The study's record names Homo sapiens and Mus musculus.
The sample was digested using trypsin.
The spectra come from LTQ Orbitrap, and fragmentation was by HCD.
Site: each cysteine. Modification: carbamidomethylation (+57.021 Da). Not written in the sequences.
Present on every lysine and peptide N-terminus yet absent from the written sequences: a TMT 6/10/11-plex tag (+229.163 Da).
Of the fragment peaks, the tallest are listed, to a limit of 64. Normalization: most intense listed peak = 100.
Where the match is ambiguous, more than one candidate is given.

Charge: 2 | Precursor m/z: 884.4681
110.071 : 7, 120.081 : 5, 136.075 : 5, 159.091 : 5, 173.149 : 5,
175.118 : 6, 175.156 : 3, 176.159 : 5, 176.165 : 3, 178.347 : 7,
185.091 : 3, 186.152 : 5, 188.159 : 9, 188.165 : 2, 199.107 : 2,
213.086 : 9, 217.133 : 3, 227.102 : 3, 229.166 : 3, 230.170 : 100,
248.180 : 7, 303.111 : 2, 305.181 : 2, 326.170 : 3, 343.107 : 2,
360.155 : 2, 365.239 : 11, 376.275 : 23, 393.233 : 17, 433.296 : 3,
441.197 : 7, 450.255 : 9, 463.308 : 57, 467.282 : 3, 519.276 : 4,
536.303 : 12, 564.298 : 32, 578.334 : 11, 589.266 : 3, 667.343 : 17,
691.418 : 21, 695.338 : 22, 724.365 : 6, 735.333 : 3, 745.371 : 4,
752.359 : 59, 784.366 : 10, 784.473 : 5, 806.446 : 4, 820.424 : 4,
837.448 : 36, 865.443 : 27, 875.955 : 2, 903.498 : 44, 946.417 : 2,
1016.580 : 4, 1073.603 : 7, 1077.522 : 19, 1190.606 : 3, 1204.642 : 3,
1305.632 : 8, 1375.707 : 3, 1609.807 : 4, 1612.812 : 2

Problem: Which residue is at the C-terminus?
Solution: The residue is lysine (K).

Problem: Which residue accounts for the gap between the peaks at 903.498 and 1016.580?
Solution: gap=113.082; residue=leucine or isoleucine (L/I); residue mass=113.084

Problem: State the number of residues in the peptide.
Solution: Residue count: 12.

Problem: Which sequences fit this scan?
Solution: YGNMGLPDIDSK
Confidence: confident
Other contenders: -

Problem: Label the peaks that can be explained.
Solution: 136.08 [imm Y] | 185.09 [int. PD-CO] | 213.09 [int. PD] | 230.17 [tag ion] | 303.11 [int. GNM] | 326.17 [int. LPD] | 365.24 [a1] | 376.28 [y1] | 393.23 [b1] | 441.20 [int. PDID] | 450.26 [b2] | 463.31 [y2] | 536.30 [a3] | 564.30 [b3] | 578.33 [y3] | 667.34 [a4] | 691.42 [y4] | 695.34 [b4] | 724.37 [a5] | 735.33 [b5-NH3] | 752.36 [b5] | 806.45 [y5] | 837.45 [a6] | 865.44 [b6] | 875.96 [precursor-NH3++] | 903.50 [y6] | 1016.58 [y7] | 1073.60 [y8] | 1077.52 [b8] | 1190.61 [b9] | 1204.64 [y9] | 1305.63 [b10] | 1375.71 [y11]

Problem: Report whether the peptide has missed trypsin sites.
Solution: None present.

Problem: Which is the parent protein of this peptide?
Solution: Protein unc-93 homolog B1 (UNC93B1, Q9H1C4, Homo sapiens), residues 99 to 110; it is shared, with other genes numbering 1.

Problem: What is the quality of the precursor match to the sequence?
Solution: -3.5 ppm, based on a calculated m/z of 884.4712.